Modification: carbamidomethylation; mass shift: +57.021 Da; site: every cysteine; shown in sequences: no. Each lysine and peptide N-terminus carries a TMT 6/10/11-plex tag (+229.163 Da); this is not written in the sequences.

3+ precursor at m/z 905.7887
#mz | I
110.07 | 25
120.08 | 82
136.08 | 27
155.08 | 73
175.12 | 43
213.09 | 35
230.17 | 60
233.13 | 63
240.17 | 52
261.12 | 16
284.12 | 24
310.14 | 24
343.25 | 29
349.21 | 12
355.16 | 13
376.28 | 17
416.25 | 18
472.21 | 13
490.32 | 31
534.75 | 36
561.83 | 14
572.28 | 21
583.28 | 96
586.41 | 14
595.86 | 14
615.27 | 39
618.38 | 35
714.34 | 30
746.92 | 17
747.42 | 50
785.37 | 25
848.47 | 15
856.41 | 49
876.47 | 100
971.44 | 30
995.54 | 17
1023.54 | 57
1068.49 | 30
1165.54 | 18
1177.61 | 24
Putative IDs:
1. LFQEEFPGIPYPPDAAVE(me)CHR 90%
Modified residues: methylation on E18
Elemental formula: C122[13C]4H184N29[15N]O35S
Mass error: +2.8 ppm
Bond coverage: 16 of 20
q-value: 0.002
Order not shown by the fragments: P7-G8, I9-Y11, C19-H20
Explained peaks: 110.07 -> immonium H, 120.08 -> immonium F, 136.08 -> immonium Y, 155.08 -> internal PG, 175.12 -> y1+, 213.09 -> internal PD, 230.17 -> whole tag, 233.13 -> internal PY-CO, 261.12 -> internal PY, 284.12 -> internal PDA, 310.14 -> internal PPD, 343.25 -> b1+, 355.16 -> internal PDAA, 472.21 -> y3+, 490.32 -> b2+, 534.75 -> y9++, 583.28 -> y10++, 615.27 -> y4+, 618.38 -> b3+, 714.34 -> y5+, 747.42 -> b4+, 785.37 -> y6+, 848.47 -> a5+, 856.41 -> y7+, 876.47 -> b5+, 971.44 -> y8+, 995.54 -> a6+, 1023.54 -> b6+, 1068.49 -> y9+, 1165.54 -> y10+, 1177.61 -> b8+

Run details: Sample: Mus musculus. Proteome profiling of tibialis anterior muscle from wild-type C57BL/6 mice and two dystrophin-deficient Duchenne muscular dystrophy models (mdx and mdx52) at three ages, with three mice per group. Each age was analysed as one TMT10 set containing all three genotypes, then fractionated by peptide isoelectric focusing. Experimental condition: strain: C57BL/6 background; material: tibialis anterior muscle; health: mixed: healthy and Duchenne muscular dystrophy models; time: 16 weeks of age; multiplexed genotypes: wild type, mdx, mdx52 (3 mice each); fraction: IEF fraction 60. Proteolytic enzyme: trypsin. Measured on Q Exactive (HCD).